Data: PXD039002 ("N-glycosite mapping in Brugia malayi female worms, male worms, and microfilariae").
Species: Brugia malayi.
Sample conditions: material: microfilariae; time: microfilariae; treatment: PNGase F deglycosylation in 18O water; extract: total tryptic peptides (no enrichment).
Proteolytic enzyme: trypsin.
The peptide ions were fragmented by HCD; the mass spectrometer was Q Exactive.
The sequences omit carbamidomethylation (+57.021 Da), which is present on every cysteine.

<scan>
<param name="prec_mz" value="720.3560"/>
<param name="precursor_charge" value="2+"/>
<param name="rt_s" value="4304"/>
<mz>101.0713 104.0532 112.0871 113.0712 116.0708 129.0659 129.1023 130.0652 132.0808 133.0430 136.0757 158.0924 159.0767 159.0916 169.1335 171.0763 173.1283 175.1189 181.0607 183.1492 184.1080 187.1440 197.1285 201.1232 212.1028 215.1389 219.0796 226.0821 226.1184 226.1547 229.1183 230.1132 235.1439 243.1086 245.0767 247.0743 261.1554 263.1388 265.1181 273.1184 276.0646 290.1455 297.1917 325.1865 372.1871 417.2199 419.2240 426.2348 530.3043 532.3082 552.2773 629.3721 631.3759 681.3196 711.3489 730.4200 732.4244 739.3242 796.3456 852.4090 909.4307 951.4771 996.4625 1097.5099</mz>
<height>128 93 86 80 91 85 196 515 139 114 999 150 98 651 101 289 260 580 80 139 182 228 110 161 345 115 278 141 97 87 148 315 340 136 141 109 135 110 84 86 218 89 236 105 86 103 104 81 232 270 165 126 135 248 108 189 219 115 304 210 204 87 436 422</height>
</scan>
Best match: AGTLTSLDEYVDR (0.99)
Calculated monoisotopic mass: 1438.6940 Da | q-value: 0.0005 | Precursor neutral mass: 1438.697 Da | Residues whose order the peaks leave open: A1-G2, Y10-V11
Peak labels: 136.0757 -> Imm-Y, 175.1189 -> y1, 996.4625 -> y8, 1097.5099 -> y9, 212.1028 -> b3-H2O, 230.1132 -> b3, 796.3456 -> y6, 681.3196 -> y5, 909.4307 -> y7, 552.2773 -> y4, 158.0924 -> y1-NH3, 101.0713 -> a2, 711.3489 -> prec-H2O++, 325.1865 -> b4-H2O, 290.1455 -> y2, 112.0871 -> Imm-R-NH3, 273.1184 -> y2-NH3, 372.1871 -> y3-NH3, 129.0659 -> b2, 426.2348 -> b5-H2O